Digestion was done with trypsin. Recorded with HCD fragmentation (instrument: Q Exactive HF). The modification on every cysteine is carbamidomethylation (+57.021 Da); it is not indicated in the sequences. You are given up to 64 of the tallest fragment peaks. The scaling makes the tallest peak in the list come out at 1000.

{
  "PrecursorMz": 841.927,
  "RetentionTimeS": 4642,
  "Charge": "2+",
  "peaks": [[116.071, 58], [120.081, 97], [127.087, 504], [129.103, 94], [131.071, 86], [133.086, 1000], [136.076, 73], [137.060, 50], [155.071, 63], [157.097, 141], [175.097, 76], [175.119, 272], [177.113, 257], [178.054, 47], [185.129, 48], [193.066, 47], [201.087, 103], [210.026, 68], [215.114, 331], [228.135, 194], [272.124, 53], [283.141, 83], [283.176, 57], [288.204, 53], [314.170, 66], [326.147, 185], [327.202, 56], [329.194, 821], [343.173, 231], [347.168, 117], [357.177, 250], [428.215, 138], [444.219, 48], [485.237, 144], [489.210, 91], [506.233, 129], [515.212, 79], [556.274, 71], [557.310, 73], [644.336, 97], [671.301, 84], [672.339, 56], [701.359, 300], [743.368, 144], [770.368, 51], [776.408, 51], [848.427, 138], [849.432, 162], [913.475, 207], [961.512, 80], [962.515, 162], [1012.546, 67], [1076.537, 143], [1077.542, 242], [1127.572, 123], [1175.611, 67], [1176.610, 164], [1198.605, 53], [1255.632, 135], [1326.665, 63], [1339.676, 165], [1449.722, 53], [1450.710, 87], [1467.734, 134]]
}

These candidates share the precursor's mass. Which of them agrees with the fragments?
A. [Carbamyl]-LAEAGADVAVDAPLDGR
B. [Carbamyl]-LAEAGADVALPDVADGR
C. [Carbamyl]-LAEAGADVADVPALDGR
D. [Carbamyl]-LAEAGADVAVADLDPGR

Candidate D: [Carbamyl]-LAEAGADVAVADLDPGR. Totals of matched b and y ions: 18 for A, 16 for B, 16 for C and 20 for D.

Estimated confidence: good, 90%
Fragment annotation: 175.119 -> y1+ | 329.194 -> y3+ | 444.219 -> y4+ | 557.310 -> y5+ | 672.339 -> y6+ | 743.368 -> y7+ | 913.475 -> y9+ | 1012.546 -> y10+ | 1127.572 -> y11+ | 1198.605 -> y12+ | 1255.632 -> y13+ | 1326.665 -> y14+ | 157.097 -> b1+ | 228.135 -> b2+ | 357.177 -> b3+ | 428.215 -> b4+ | 485.237 -> b5+ | 556.274 -> b6+ | 671.301 -> b7+ | 770.368 -> b8+ | 215.114 -> y2-NH3+ | 129.103 -> a1+ | 272.124 -> AEA internal